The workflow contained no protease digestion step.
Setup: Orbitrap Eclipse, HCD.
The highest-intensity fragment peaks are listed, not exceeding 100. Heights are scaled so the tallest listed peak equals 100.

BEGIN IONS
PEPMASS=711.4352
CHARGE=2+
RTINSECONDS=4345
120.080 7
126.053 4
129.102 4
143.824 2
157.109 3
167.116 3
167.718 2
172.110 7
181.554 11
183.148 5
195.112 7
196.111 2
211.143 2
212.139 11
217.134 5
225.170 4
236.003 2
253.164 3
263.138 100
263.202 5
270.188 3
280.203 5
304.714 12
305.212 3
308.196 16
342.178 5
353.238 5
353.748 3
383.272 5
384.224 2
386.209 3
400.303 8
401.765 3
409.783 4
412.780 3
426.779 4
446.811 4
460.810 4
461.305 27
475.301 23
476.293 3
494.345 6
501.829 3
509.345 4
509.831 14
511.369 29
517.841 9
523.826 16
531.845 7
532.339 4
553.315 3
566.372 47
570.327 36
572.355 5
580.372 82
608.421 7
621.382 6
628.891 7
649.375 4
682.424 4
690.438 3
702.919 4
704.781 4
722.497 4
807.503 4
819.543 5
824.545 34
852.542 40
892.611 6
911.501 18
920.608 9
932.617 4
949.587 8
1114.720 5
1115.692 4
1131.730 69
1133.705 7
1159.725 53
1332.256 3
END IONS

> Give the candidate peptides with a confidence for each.
RILKPPFPPIPF 0.99

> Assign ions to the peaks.
263.14 (y2), 580.37 (b10²⁺), 1131.73 (a10), 1159.73 (b10), 852.54 (b7), 570.33 (y5), 824.55 (a7), 511.37 (b4), 475.30 (b8²⁺), 911.50 (y8), 523.83 (b9²⁺), 308.20 (int PPI), 949.59 (b8), 120.08 (immonium F), 608.42 (b5), 195.11 (int PP), 628.89 (b11²⁺), 494.35 (b4-NH3), 383.27 (b3), 342.18 (int PPF), 353.24 (b6²⁺), 183.15 (int PI-CO), 702.92 (p-NH3²⁺), 426.78 (b7²⁺), 270.19 (b2), 167.12 (int PP-CO), 253.16 (b2-NH3), 211.14 (int PI)